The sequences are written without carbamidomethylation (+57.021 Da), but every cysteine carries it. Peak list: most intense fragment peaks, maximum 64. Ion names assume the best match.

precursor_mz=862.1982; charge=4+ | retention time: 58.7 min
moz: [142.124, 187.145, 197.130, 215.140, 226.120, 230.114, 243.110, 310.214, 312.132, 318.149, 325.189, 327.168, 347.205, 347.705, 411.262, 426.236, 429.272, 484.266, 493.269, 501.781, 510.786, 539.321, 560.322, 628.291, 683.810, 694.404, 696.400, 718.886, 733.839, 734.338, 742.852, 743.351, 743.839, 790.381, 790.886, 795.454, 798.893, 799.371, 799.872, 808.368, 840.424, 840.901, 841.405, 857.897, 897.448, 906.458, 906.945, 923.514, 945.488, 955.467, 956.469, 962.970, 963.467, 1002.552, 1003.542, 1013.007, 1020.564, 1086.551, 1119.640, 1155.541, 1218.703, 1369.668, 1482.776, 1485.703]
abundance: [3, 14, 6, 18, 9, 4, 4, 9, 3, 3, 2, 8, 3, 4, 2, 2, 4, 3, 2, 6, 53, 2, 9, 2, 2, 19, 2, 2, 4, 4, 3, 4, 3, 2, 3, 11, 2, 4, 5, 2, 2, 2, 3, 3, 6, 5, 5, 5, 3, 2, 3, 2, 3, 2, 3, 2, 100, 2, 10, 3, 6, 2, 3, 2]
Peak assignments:
| m/z | ion |
|---|---|
| 347.205 | y3 +TAR |
| 484.266 | y4 +H |
| 694.404 | y6 +PL |
| 347.705 | y6++ |
| 795.454 | y7 +T |
| 923.514 | y8 +Q |
| 1020.564 | y9 +P |
| 510.786 | y9++ |
| 1119.640 | y10 +V |
| 560.322 | y10++ |
| 1218.703 | y11 +V |
| 718.886 | y13++ +SM |
| 1002.552 | y9-H2O |
| 1003.542 | y9-NH3 |
| 501.781 | y9-H2O++ |
| 696.400 | b6-H2O |
| 187.145 | int. LT-CO |
| 197.130 | int. VP |
| 215.140 | int. LT |
| 226.120 | int. PQ |
| 230.114 | int. TQ |
| 243.110 | int. NQ |
| 318.149 | int. SMV |
| 325.189 | int. VPQ |
| 327.168 | int. PQT |
| 426.236 | int. VPQT |
| 429.272 | int. LTIT |
Best match: ERLTITQFMNHPWINQSMVVPQTPLHTAR
Probability: 0.90
Modifications: none
Bond coverage: 9 of 28
Protein's organism: Homo sapiens
Measured neutral mass: 3444.764 Da
Stretches of unproven order: E1-Q16, S17-M18, P24-L25, T27-R29

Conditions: The specimen is from Homo sapiens. Note that fragmentation was by HCD.